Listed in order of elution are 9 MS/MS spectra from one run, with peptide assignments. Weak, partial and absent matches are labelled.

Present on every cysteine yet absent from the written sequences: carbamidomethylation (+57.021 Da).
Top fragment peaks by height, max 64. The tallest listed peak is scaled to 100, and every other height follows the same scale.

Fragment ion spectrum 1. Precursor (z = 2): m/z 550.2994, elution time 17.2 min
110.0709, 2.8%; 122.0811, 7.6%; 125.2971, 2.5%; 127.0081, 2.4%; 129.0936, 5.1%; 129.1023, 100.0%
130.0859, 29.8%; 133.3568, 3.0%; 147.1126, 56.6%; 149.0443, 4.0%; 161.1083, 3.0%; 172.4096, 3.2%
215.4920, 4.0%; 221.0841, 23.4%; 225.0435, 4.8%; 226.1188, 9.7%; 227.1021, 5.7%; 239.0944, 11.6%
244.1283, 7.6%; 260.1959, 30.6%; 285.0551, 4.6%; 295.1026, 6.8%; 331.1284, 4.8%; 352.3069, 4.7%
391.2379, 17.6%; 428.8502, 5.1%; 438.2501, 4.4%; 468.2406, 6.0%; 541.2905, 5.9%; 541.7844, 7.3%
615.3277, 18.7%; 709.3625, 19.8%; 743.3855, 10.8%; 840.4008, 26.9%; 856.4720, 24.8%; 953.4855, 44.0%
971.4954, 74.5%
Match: KDLQSHMIK, very high
Bond coverage: 7 of 8
Fragment annotation:
- 147.1126: y1 +K
- 260.1959: y2 +I
- 391.2379: y3 +M
- 615.3277: y5 +SH
- 743.3855: y6 +Q
- 856.4720: y7 +L
- 971.4954: y8 +D
- 244.1283: b2 +KD
- 709.3625: b6
- 840.4008: b7 +M
- 953.4855: b8 +I
- 129.1023: y1-H2O
- 130.0859: y1-NH3
- 226.1188: b2-H2O
- 227.1021: b2-NH3
- 468.2406: b4-NH3
- 541.2905: precursor-H2O++
- 541.7844: precursor-NH3++
- 110.0709: imm(H)

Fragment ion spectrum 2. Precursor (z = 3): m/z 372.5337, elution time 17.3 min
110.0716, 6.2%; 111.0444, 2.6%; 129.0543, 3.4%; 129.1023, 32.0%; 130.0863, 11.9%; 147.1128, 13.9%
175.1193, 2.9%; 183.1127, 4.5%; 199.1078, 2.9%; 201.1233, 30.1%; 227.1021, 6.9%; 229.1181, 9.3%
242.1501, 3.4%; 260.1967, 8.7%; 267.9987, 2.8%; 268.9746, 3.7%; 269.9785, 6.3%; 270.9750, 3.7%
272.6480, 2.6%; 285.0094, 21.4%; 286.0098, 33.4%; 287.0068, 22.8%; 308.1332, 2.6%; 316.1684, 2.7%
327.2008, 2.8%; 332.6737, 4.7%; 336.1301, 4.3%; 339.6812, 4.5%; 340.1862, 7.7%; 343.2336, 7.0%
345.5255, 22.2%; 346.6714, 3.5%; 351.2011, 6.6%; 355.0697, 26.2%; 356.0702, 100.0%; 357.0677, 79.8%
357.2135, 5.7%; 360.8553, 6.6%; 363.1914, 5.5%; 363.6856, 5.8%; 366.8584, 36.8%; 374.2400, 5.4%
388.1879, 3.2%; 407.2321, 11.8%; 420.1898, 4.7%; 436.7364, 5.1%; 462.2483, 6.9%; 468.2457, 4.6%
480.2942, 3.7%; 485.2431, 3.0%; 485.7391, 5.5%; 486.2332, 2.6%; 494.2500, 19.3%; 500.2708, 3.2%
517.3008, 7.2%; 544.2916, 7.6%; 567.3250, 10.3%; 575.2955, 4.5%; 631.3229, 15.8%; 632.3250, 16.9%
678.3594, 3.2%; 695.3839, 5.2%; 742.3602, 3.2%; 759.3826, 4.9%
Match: KDLQSHM(ox)IK, very high
Bond coverage: 8 of 8
Fragment annotation:
- 147.1128: y1 +K
- 260.1967: y2 +I
- 407.2321: y3 +M(ox)
- 544.2916: y4 +H
- 272.6480: y4++
- 631.3229: y5 +S
- 316.1684: y5++
- 759.3826: y6 +Q
- 436.7364: y7++ +L
- 494.2500: y8++ +D
- 357.2135: b3 +KDL
- 485.2431: b8++
- 129.1023: y1-H2O
- 130.0863: y1-NH3
- 343.2336: y3-CH4SO
- 480.2942: y4-CH4SO
- 567.3250: y5-CH4SO
- 695.3839: y6-CH4SO
- 742.3602: y6-NH3
- 462.2483: y8-CH4SO++
- 485.7391: y8-NH3++
- 227.1021: b2-NH3
- 340.1862: b3-NH3
- 468.2457: b4-NH3
- 346.6714: b6-NH3++
- 420.1898: b7-NH3++
- 351.2011: precursor-CH4SO+++
- 366.8584: precursor-NH3+++
- 110.0716: imm(H)

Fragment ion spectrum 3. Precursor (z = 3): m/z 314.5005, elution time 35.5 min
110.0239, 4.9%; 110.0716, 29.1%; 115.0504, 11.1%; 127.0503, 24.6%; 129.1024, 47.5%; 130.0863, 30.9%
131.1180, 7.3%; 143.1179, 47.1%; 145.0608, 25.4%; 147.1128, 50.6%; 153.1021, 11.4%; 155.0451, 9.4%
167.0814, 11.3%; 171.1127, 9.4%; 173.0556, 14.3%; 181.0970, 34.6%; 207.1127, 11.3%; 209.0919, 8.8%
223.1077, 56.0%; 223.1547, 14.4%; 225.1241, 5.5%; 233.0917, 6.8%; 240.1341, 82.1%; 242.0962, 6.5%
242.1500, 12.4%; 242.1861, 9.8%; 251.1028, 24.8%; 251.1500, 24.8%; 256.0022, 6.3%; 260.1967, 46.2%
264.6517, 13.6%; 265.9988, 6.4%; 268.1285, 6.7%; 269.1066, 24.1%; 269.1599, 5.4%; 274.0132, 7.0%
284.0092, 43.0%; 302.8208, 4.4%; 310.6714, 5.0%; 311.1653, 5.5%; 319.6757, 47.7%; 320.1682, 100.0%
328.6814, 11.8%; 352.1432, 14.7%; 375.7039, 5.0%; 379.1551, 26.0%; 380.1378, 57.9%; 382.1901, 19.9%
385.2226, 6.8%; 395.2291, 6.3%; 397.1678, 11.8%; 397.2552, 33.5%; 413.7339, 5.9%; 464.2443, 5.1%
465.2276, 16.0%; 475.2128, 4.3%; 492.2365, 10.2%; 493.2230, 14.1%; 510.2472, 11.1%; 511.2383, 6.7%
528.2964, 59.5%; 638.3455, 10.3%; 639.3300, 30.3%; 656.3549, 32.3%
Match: N(deam)GLQMHIK, very high
Bond coverage: 7 of 7
Fragment annotation:
- 147.1128: y1 +K
- 260.1967: y2 +I
- 397.2552: y3 +H
- 528.2964: y4 +M
- 264.6517: y4++
- 656.3549: y5 +Q
- 328.6814: y5++
- 385.2226: y6++ +L
- 413.7339: y7++ +G
- 173.0556: b2 +N(deam)G
- 129.1024: y1-H2O
- 130.0863: y1-NH3
- 242.1861: y2-H2O
- 639.3300: y5-NH3
- 320.1682: y5-NH3++
- 155.0451: b2-H2O
- 268.1285: b3-H2O
- 397.1678: b4-NH3
- 145.0608: a2
- 382.1901: int. MHI
- 510.2472: int. LQMH
- 110.0716: imm(H)

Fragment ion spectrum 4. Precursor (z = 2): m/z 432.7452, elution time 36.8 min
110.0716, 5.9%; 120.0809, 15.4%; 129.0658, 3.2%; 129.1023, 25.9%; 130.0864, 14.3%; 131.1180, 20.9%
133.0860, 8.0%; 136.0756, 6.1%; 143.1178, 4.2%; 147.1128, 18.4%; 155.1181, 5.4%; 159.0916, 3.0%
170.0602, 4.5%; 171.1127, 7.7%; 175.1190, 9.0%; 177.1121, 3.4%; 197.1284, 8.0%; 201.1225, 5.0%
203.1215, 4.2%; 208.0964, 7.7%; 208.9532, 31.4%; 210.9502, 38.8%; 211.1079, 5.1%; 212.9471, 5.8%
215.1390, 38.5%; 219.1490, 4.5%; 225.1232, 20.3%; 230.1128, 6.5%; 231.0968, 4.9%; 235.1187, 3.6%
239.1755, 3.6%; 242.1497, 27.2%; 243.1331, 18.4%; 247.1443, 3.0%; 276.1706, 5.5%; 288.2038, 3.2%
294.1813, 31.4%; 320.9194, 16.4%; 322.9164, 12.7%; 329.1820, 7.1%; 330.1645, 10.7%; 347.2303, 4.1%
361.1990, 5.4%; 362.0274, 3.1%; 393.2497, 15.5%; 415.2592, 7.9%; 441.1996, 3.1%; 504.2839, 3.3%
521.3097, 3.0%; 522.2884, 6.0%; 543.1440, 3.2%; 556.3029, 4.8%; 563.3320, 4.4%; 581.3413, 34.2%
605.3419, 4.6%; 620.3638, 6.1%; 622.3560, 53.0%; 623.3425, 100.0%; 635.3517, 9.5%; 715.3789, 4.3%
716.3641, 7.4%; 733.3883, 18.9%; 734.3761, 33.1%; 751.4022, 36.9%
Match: LQTQ(deam)VFK, high
Bond coverage: 6 of 6
Fragment annotation:
- 147.1128: y1 +K
- 294.1813: y2 +F
- 393.2497: y3 +V
- 522.2884: y4 +Q(deam)
- 623.3425: y5 +T
- 751.4022: y6 +Q
- 242.1497: b2 +LQ
- 129.1023: y1-H2O
- 130.0864: y1-NH3
- 276.1706: y2-H2O
- 504.2839: y4-H2O
- 733.3883: y6-H2O
- 734.3761: y6-NH3
- 225.1232: b2-NH3
- 330.1645: int. TQ(deam)V
- 120.0809: imm(F)

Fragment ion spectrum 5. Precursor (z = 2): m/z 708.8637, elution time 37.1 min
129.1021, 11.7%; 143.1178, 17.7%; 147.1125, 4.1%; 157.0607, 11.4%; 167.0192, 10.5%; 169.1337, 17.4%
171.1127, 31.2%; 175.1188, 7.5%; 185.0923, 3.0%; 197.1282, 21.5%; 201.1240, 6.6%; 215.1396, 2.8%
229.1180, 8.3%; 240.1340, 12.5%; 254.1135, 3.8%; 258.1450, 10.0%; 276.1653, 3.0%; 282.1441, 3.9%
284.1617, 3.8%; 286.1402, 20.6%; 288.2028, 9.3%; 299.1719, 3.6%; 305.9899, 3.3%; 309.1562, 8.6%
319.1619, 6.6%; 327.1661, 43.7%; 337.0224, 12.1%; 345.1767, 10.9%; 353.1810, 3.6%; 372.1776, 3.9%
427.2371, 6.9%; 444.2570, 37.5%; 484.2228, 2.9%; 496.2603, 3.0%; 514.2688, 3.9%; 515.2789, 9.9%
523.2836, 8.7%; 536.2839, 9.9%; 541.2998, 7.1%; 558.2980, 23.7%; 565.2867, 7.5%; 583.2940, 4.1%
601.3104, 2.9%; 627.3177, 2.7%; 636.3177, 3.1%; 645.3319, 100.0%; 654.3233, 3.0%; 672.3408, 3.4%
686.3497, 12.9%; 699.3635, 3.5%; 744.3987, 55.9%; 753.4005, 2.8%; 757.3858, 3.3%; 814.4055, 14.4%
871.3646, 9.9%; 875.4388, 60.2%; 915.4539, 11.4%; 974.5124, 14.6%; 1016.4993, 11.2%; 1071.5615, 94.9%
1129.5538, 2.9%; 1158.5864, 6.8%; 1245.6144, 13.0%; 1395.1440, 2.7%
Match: VASSPVMVSNPATR selected as M+1, high
Bond coverage: 11 of 13
Fragment annotation:
- 175.1188: y1 +R
- 276.1653: y2 +T
- 444.2570: y4 +PA
- 558.2980: y5 +N
- 645.3319: y6 +S
- 744.3987: y7 +V
- 875.4388: y8 +M
- 974.5124: y9 +V
- 1071.5615: y10 +P
- 536.2839: y10++
- 1158.5864: y11 +S
- 1245.6144: y12 +S
- 171.1127: b2 +VA
- 258.1450: b3 +S
- 345.1767: b4 +S
- 541.2998: b6 +PV
- 672.3408: b7 +M
- 627.3177: y6-H2O
- 240.1340: b3-H2O
- 327.1661: b4-H2O
- 523.2836: b6-H2O
- 654.3233: b7-H2O
- 753.4005: b8-H2O
- 143.1178: a2
- 699.3635: precursor-H2O++
- 169.1337: int. PV-CO
- 185.0923: int. SP
- 197.1282: int. PV
- 284.1617: int. SPV
- 427.2371: int. PVMV
- 514.2688: int. PVMVS

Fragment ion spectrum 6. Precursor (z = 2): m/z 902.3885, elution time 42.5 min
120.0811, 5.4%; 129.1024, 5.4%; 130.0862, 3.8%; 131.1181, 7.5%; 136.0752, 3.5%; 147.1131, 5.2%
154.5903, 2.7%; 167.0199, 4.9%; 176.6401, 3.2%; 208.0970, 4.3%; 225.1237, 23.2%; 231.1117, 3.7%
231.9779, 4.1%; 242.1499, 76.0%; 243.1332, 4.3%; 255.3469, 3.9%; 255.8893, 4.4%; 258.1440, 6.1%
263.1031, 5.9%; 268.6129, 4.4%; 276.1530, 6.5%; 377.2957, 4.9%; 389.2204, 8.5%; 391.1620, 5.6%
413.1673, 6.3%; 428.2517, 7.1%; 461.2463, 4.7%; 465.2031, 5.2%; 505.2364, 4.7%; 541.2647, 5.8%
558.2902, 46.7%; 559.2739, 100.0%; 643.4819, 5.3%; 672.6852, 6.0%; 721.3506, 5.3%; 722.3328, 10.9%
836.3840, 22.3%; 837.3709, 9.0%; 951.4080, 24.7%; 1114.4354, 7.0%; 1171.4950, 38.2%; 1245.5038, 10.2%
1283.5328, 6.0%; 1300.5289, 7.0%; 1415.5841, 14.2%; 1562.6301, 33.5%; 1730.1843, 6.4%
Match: IQFDEGYDNYPGQ(deam)EK, moderate / IQFDEGYDN(deam)YPGQEK, very low
Fragment annotation (top candidate):
- 147.1131: y1 +K
- 276.1530: y2 +E
- 559.2739: y5 +PGQ(deam)
- 722.3328: y6 +Y
- 836.3840: y7 +N
- 951.4080: y8 +D
- 1171.4950: y10 +GY
- 1300.5289: y11 +E
- 1415.5841: y12 +D
- 1562.6301: y13 +F
- 242.1499: b2 +IQ
- 389.2204: b3 +F
- 1245.5038: b10
- 129.1024: y1-H2O
- 130.0862: y1-NH3
- 258.1440: y2-H2O
- 541.2647: y5-H2O
- 225.1237: b2-NH3
- 263.1031: int. FD
- 391.1620: int. QFD
- 413.1673: int. PGQ(deam)E
- 120.0811: imm(F)
- 136.0752: imm(Y)

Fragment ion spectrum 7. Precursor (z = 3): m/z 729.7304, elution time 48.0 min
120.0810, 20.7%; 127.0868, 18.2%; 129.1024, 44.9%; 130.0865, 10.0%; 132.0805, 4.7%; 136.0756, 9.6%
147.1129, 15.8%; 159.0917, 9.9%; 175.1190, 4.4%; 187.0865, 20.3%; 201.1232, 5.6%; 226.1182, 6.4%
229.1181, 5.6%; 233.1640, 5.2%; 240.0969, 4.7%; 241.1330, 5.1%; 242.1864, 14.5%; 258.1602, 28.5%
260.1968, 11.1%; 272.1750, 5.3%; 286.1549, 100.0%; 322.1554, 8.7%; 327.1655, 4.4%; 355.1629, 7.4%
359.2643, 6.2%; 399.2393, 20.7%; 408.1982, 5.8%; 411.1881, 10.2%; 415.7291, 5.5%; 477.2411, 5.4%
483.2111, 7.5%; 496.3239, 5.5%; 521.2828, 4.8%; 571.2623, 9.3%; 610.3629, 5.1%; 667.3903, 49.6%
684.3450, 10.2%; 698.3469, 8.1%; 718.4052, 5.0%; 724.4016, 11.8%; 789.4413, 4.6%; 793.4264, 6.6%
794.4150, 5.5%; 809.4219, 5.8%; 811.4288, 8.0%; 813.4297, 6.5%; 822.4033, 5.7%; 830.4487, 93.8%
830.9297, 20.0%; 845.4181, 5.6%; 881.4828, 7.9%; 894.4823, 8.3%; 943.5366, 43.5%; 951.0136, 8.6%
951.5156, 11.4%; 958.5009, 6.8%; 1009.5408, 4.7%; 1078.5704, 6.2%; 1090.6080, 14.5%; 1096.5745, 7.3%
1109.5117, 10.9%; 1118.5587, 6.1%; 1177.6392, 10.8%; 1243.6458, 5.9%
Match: VWIKPGAEQSFLYGNHVLK selected as M+1, high
Bond coverage: 13 of 18
Fragment annotation:
- 147.1129: y1 +K
- 260.1968: y2 +L
- 359.2643: y3 +V
- 496.3239: y4 +H
- 610.3629: y5 +N
- 667.3903: y6 +G
- 830.4487: y7 +Y
- 415.7291: y7++
- 943.5366: y8 +L
- 1090.6080: y9 +F
- 1177.6392: y10 +S
- 894.4823: y16++
- 951.0136: y17++ +I
- 286.1549: b2 +VW
- 399.2393: b3 +I
- 881.4828: b8
- 1009.5408: b9 +Q
- 1096.5745: b10 +S
- 1243.6458: b11 +F
- 129.1024: y1-H2O
- 130.0865: y1-NH3
- 242.1864: y2-H2O
- 813.4297: y7-NH3
- 1078.5704: b10-H2O
- 258.1602: a2
- 226.1182: int. PGA
- 355.1629: int. PGAE
- 408.1982: int. GNHV
- 120.0810: imm(F)
- 136.0756: imm(Y)
- 159.0917: imm(W)
- 951.5156: y17++ 13C

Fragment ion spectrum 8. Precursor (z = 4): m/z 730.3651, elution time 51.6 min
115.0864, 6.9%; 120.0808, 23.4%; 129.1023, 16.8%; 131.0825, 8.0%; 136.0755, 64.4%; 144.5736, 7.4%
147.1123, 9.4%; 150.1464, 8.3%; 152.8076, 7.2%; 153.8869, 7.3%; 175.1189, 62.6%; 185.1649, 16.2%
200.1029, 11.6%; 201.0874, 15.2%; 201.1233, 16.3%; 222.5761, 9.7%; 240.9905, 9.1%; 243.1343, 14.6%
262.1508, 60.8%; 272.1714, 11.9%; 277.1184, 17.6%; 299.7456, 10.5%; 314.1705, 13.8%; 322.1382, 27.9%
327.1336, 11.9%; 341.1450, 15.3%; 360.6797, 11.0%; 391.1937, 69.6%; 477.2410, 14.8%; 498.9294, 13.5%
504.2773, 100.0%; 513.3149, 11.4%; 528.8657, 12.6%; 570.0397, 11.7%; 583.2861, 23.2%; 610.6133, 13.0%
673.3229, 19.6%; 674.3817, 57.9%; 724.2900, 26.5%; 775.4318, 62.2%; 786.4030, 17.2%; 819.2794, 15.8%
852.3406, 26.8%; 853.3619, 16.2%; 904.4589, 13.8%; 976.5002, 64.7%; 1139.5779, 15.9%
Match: ERPDLQLQ(deam)DRYEEIDLETGILESR, low / ERPDLQ(deam)LQDRYEEIDLETGILESR, low
Fragment annotation (top candidate):
- 175.1189: y1 +R
- 262.1508: y2 +S
- 391.1937: y3 +E
- 504.2773: y4 +L
- 674.3817: y6 +GI
- 775.4318: y7 +T
- 243.1343: int. LQ(deam)
- 136.0755: imm(Y)

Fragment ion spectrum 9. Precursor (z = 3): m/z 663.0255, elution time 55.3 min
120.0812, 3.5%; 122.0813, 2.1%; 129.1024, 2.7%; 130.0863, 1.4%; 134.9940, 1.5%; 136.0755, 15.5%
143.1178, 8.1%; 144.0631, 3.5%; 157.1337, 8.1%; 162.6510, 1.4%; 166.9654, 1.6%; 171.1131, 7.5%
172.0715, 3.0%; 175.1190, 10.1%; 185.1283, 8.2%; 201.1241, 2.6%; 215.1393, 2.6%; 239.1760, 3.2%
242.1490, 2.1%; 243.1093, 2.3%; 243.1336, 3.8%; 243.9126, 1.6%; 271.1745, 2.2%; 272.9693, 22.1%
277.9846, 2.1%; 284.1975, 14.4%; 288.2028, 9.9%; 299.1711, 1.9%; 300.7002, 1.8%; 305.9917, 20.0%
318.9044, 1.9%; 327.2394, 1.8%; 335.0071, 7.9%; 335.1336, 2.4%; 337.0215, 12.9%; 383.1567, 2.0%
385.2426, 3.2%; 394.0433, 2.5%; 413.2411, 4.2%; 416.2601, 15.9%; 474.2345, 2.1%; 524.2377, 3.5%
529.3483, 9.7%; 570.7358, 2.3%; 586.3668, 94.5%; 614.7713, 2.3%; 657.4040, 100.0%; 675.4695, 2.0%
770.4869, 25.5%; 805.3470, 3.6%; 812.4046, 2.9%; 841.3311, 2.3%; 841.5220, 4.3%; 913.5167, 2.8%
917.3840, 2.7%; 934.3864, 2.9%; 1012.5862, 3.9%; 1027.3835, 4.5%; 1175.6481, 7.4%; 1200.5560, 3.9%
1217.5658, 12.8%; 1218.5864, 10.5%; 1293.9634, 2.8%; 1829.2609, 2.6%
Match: GLIEGNDIYGNALAGIQIR, very high
Bond coverage: 13 of 18
Fragment annotation:
- 175.1190: y1 +R
- 288.2028: y2 +I
- 416.2601: y3 +Q
- 529.3483: y4 +I
- 586.3668: y5 +G
- 657.4040: y6 +A
- 770.4869: y7 +L
- 841.5220: y8 +A
- 1012.5862: y10 +GN
- 1175.6481: y11 +Y
- 171.1131: b2 +GL
- 284.1975: b3 +I
- 413.2411: b4 +E
- 812.4046: b8
- 1217.5658: b12
- 271.1745: y2-NH3
- 1200.5560: b12-NH3
- 143.1178: a2
- 385.2426: a4
- 157.1337: int. AL-CO
- 172.0715: int. GN
- 185.1283: int. AL
- 215.1393: int. IE-CO
- 242.1490: int. IQ
- 243.1093: int. GNA
- 243.1336: int. IE
- 299.1711: int. NAL
- 335.1336: int. YGN
- 136.0755: imm(Y)

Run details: Taxonomy: Homo sapiens. The protein sample was treated with trypsin for digestion. Fragmentation method: HCD.